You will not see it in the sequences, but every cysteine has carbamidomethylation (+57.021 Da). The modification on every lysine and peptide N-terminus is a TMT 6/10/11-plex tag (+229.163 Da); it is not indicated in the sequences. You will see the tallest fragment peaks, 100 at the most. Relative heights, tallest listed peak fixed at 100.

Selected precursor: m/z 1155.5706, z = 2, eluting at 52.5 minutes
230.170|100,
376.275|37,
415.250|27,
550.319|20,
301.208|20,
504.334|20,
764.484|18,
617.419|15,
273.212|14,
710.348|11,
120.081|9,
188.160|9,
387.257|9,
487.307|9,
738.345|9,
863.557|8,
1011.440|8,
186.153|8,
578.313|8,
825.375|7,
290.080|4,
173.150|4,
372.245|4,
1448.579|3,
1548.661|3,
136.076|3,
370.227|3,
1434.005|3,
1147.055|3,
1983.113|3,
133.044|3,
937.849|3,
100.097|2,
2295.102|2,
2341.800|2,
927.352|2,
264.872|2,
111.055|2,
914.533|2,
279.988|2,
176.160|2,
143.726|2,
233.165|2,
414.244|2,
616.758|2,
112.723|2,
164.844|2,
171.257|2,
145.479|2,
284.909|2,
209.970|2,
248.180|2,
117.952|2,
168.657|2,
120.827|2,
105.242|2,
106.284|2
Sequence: ANYCSGECEFVFLQK
P(correct): 0.99
Elemental formula: C97[13C]8H158N22[15N]2O30S2
Calculated monoisotopic mass: 2309.1226 Da
Error: +1.7 ppm
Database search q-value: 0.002
Source protein: Growth/differentiation factor 8 (Mstn, O08689)
Location: 307-321
Neutral mass: 2309.127 Da
Residues whose order the peaks leave open: G6-E7, C8-F10
Ion assignments:
230.170,whole tag
376.275,y1
415.250,b2
550.319,a3
301.208,b1
504.334,y2
764.484,y4
617.419,y3
273.212,a1
710.348,a4
120.081,imm(F)
387.257,a2
487.307,y2-NH3
738.345,b4
863.557,y5
1011.440,b7
578.313,b3
825.375,b5
290.080,internal EC
136.076,imm(Y)
1147.055,precursor-NH3 2+
133.044,imm(C(cam))

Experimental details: Sample species: Mus musculus. Sample details: strain: C57BL/6 background; material: tibialis anterior muscle; health: mixed: healthy and Duchenne muscular dystrophy models; multiplexed genotypes: wild type, mdx, mdx52 (3 mice each); fraction: IEF fraction 55. Proteins were subjected to digestion with trypsin. The spectra come from Q Exactive, and fragmentation was by HCD.